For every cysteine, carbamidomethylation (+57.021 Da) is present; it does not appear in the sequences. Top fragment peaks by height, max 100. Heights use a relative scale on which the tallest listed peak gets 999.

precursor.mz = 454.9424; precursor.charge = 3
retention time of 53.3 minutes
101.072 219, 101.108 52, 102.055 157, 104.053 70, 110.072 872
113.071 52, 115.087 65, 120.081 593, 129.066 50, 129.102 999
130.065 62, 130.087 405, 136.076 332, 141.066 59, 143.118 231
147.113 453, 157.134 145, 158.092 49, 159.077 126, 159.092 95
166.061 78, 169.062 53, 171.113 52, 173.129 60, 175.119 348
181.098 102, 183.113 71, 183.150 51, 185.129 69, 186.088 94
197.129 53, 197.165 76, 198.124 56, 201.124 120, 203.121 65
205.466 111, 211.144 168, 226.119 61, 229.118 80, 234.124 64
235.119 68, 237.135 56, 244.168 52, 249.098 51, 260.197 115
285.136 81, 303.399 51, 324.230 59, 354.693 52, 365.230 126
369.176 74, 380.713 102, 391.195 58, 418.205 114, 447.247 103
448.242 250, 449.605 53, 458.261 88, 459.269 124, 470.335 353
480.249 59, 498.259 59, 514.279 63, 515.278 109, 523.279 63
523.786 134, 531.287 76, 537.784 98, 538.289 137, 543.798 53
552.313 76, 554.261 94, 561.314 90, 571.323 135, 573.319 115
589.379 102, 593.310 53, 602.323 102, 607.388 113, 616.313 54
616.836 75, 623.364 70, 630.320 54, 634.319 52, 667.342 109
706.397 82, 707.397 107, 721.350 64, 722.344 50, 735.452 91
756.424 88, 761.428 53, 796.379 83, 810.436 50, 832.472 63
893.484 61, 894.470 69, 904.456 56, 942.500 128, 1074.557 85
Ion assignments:
101.072	imm Q
101.108	a1
110.072	imm H
129.102	y1-H2O
130.087	y1-NH3
147.113	y1
260.197	y2
324.230	internal PLI
447.247	b8++
470.335	y4
498.259	b5-NH3
515.278	b5
543.798	b10-NH3++
552.313	b10++
561.314	y10++
607.388	y5
735.452	y6
756.424	b7
893.484	b8
Peptide: KLDASIQHPLIK (confidence 0.99)
Modifications: none
Monoisotopic mass: 1361.8031 Da
Precursor mass error: +1.7 ppm
Share of listed intensity explained: 36%
Protein match: Sacsin (SACS, Q9NZJ4)
Order taken from the database: K1-L2, D3-S5, P9-L10

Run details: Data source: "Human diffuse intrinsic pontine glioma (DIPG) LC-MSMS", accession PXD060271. The origin of the sample is Homo sapiens. The study examines how H3.3K27M oncohistones drive CREB5/ID1 expression to sustain stem-like states in diffuse intrinsic pontine glioma (DIPG) cells, and how CREB5 works with the chromatin remodeler BRG1. This dataset is an anti-Flag immunoprecipitation mass spectrometry experiment in DIPG cells, comparing a Flag-tagged bait with an empty vector control. The sample: material: cells; extract: anti-Flag immunoprecipitation. Enzyme: trypsin. Note that the data were acquired on Q Exactive HF with HCD fragmentation.